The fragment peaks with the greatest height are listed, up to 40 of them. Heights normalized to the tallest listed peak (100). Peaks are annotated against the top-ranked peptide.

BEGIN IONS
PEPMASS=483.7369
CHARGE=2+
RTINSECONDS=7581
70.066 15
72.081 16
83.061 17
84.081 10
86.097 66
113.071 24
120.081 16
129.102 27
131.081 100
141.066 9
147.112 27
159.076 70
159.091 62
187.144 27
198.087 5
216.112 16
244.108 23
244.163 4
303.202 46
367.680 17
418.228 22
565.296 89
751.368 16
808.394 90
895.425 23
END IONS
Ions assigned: 72.081 Imm-V; 84.081 Imm-K-NH3; 120.081 Imm-F; 129.102 y1-H2O; 131.081 a2; 141.066 b2-H2O; 147.112 y1; 159.076 b2; 159.091 Imm-W; 198.087 b3-H2O; 216.112 GW-CO internal; 244.108 GW internal; 303.202 y3; 367.680 y6-NH3^2+; 418.228 y4; 565.296 y5; 751.368 y6; 808.394 y7; 895.425 y8
Likeliest peptide: ASGWFDGVK
P(correct): 99%
Modifications: none
Molecular formula: C45H63N11O13
Monoisotopic mass: 965.4607 Da
Precursor mass error: -1.5 ppm
Intensity explained: 82%
Backbone bonds with an ion: 7 of 8
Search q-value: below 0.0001
Protein's organism: Pseudomonas putida
Residues whose order the peaks leave open: G7-V8

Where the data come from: Sample species: Pseudomonas putida KT2440. Digestion protease: trypsin. Data acquired on LTQ Orbitrap XL.